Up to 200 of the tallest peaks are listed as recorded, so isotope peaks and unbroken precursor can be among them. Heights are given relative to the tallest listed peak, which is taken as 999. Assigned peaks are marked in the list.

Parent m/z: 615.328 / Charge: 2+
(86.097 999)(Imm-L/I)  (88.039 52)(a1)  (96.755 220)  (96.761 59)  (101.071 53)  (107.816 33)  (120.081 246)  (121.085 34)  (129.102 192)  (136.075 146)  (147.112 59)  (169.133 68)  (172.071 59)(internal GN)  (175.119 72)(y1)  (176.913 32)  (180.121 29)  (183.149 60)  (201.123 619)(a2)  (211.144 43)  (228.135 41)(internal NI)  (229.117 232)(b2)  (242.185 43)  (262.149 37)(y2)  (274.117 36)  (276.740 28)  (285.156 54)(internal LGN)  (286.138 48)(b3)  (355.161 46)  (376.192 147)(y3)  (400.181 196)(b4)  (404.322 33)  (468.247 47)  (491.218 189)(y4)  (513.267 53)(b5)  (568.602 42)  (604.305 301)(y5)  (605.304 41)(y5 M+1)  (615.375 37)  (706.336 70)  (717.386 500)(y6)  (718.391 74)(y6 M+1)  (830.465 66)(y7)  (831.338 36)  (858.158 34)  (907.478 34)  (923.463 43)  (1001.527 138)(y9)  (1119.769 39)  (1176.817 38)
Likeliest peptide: DLGNILLDNSR (99%)
Modified residues: none | Elemental formula: C51H88N16O19 | Calculated monoisotopic mass: 1228.6412 Da | Intensity explained: 68% | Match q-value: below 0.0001 | Observed mass: 1228.641 Da | Order taken from the database: D1-L2

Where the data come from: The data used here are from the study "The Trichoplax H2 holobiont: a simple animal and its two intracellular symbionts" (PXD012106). The sample was taken from Trichoplax sp. H2. Proteins were cut into peptides with trypsin. The instrument was Q Exactive, and the fragmentation method was HCD.